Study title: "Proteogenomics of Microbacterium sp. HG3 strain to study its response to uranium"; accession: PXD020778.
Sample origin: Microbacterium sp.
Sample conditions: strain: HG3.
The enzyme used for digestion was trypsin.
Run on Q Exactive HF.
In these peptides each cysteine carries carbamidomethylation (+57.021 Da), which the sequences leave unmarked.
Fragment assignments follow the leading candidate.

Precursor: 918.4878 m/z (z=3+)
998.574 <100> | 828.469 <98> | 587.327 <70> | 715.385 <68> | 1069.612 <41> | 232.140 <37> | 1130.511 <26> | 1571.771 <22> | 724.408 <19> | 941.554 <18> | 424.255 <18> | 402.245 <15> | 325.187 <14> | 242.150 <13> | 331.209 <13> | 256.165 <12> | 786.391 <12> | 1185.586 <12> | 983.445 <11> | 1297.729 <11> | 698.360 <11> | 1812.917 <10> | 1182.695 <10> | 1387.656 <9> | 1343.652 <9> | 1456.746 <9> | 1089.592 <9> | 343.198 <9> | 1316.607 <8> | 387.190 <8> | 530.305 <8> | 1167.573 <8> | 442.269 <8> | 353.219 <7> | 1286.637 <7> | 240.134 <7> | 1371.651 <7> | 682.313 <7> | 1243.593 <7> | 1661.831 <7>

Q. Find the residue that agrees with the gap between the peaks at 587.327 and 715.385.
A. The interval measures 128.058 and matches glutamine (Q), residue mass 128.059.

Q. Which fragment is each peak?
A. 232.140: y2; 331.209: y3; 402.245: y4; 530.305: y5; 587.327: y6; 715.385: y7; 828.469: y8; 941.554: y9; 998.574: y10; 1069.612: y11; 1182.695: y12; 1297.729: y13; 256.165: b3; 343.198: b4; 442.269: b5; 1185.586: b12; 1286.637: b13; 1343.652: b14; 1456.746: b15; 1571.771: b16; 786.391: b16 2+; 1812.917: b19; 698.360: y7-NH3; 325.187: b4-H2O; 424.255: b5-H2O; 1167.573: b12-H2O; 242.150: int IQ; 387.190: int TGLD

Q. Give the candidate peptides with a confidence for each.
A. ALASVFDSVHSATGLDLAGIIQGQAVGR
Assignment confidence: 99%
Also possible: none close